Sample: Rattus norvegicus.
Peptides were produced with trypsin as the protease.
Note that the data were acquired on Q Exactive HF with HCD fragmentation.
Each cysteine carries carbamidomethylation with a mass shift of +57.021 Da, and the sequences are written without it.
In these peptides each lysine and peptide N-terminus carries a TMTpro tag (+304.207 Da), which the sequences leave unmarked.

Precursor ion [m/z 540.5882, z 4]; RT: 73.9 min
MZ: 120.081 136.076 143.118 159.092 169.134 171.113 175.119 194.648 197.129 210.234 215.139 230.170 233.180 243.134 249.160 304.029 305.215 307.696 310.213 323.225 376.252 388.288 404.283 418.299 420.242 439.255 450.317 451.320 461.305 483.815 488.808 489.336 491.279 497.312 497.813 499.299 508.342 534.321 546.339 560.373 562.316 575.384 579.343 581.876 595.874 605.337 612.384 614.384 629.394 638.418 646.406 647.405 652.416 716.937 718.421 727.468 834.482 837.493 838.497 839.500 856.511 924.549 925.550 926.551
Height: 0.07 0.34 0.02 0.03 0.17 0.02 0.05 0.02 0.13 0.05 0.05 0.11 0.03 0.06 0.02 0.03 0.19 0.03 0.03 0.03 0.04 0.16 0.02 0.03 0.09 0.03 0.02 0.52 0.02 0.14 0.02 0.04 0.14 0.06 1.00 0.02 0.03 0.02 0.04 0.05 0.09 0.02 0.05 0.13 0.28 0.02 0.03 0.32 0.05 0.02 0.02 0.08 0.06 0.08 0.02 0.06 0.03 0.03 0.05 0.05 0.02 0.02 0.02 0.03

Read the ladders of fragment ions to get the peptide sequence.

Taking the precursor at m/z 540.5882 with its charge of 4+, we get a neutral mass of 2158.324 Da.

Beginning at water plus a proton (19.018), read the y ions from the C-terminus:
y1 451.320: +432.302 = K(+304.21)
y2 614.384: +163.064 = Y
y3 727.468: +113.084 = L/I
y4 856.511: +129.043 = E
The whole peptide (MH+) lies 1302.82 above the last y ion, matching residues not identified by this step

b-ion ladder, read starting at the N-terminus, from a single proton (1.007):
b1 420.242: +419.235 = D with the terminal +304.21
b2 491.279: +71.037 = A
b3 562.316: +71.037 = A

Joining the ladders at b 562.316 and y 856.511: 741.51 = residues not identified by this step

The steps fix DAA[741.51 Da]ELYK, where a mass stands for residues that they leave open. Read L as L or I.

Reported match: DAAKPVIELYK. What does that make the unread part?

741.51 Da is K(+304.21)PVI, whose residues add up to 741.507.
Total: 2158.318 Da calculated, 2158.324 Da from the precursor.

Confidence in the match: confident
Annotation: imm. Y = 136.076, int(PV-CO) = 169.134, int(PV) = 197.129, int(IE-CO) = 215.139, int(IE) = 243.134, tag ion = 305.215, y2++ = 307.696, int(PVI) = 310.213, b1+ = 420.242, int(PVIE) = 439.255, y1+ = 451.320, b4-H2O++ = 488.808, b2+ = 491.279, b4++ = 497.813, a3+ = 534.321, b5++ = 546.339, b3+ = 562.316, int(AAK) = 575.384, b6++ = 595.874, y2+ = 614.384, b7++ = 652.416, b8++ = 716.937, y3+ = 727.468, y4-H2O+ = 838.497, y4-H2O+ M+1 = 839.500, y4+ = 856.511